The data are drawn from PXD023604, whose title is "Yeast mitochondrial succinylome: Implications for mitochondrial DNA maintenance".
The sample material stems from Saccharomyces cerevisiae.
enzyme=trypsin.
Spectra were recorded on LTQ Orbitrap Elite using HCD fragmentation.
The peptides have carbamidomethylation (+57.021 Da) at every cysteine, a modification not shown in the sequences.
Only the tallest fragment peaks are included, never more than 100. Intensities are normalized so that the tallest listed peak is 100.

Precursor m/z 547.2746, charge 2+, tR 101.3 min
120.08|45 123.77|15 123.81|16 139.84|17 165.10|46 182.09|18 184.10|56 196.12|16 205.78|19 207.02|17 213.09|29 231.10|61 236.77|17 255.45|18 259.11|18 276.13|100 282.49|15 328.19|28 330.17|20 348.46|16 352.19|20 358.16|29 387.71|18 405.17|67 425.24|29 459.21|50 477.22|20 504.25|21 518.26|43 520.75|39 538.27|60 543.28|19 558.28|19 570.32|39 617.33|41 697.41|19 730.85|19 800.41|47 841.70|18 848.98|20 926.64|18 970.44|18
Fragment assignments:
477.22 y3 +K[Succinyl]ET
276.13 b2 +FQ
405.17 b3 +E
518.26 b4 +I
617.33 b5 +V
231.10 y2-H2O
459.21 y3-H2O
558.28 y4-H2O
800.41 y6-H2O
259.11 b2-NH3
538.27 precursor-H2O^2
328.19 internal VK[Succinyl]
330.17 internal K[Succinyl]E-CO
358.16 internal K[Succinyl]E
570.32 internal EIVK[Succinyl]
120.08 F immonium
Peptide call: FQEIVK[Succinyl]ET
Assignment confidence: 90%
Modified residues: succinylation on K6 | Mass error: +0.7 ppm | Share of listed intensity explained: 54% | Bonds covered: 4 of 7 | Source protein: Elongation factor 1-alpha (TEF1, P02994) | Location: 165-172 | Taxon: Saccharomyces cerevisiae | Termini: one end was not made by the enzyme | Order not shown by the fragments: F1-Q2, K6-T8